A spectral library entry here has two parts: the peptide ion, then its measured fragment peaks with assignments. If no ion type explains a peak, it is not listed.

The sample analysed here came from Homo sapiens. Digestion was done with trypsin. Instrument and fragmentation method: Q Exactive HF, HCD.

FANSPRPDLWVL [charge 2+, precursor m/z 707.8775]
120.081 48 imm. F
132.102 10 y1
159.092 100 imm. W
191.118 20 a2
202.083 4 internal-NS
213.087 3 internal-PD
219.113 16 b2
231.170 31 y2
258.161 8 internal-WV-CO
286.155 5 internal-WV
333.156 5 b3
466.240 3 internal-PRPD
592.797 4 b10++
642.331 3 b11++
673.343 5 b6
765.404 5 internal-PRPDLW
885.422 42 b8
995.565 7 y8
998.506 54 b9
1082.598 3 y9
1156.590 31 a10
1184.586 58 b10
1196.645 6 y10
1283.652 5 b11
Conf.: 99%